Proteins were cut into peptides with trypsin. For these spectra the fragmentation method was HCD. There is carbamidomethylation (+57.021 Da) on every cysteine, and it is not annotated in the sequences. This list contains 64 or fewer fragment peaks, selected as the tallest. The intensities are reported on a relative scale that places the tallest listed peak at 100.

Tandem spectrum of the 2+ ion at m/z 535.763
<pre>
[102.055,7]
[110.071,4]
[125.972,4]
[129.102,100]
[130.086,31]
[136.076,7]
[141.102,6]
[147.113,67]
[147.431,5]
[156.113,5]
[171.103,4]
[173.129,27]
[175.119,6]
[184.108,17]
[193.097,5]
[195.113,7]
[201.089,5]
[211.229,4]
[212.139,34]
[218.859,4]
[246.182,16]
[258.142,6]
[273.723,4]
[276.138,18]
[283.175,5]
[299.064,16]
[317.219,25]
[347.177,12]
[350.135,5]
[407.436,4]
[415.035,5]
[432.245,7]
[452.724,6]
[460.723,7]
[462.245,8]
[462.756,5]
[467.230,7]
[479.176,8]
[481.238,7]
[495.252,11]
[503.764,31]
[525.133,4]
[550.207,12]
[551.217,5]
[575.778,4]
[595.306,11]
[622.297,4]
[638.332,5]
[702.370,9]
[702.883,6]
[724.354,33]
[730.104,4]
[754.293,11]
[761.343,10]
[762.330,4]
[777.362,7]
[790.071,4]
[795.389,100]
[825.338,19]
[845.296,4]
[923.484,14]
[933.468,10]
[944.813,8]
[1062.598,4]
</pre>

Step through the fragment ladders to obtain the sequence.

For precursor m/z 535.763 and charge 2+: neutral mass 1069.511 Da.

With water plus a proton (19.018) as the starting point, the y ladder from the C-terminus reads:
y1 147.113: +128.095 = K
y2 246.182: +99.069 = V
y3 317.219: +71.037 = A
y4 432.245: +115.026 = D
y5 595.306: +163.061 = Y
y6 724.354: +129.048 = E
y7 795.389: +71.035 = A
y8 923.484: +128.095 = K
Difference between MH+ and the last y ion: 147.03 = M(+15.99)

b ladder as read from the N-terminus, with a proton (1.007) as the base:
b2 276.138: +275.131 = a gap (could be F + Q, or K + M(+15.99), in either order)
b3 347.177: +71.039 = A
b? 825.338: +478.161 = a gap of unknown composition
Remainder from the last b ion to MH+ minus water: 227.17 = a gap (could be K + V, in either order)

Matched peptide: M(+15.99)KAEYDAVK. Calculated mass: 1069.511 Da.

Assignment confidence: high
Fragment assignments:
795.389 → y7
129.102 → y1-H2O
147.113 → y1
212.139 → b2-CH4SO
724.354 → y6
130.086 → y1-NH3
503.764 → parent-CH4SO²⁺
317.219 → y3
825.338 → b7
276.138 → b2
246.182 → y2
923.484 → y8
347.177 → b3
595.306 → y5
761.343 → b7-CH4SO
462.245 → y8²⁺
479.176 → AEYD internal
102.055 → immonium E
432.245 → y4
136.076 → immonium Y
350.135 → YDA internal
283.175 → b3-CH4SO
201.089 → AE internal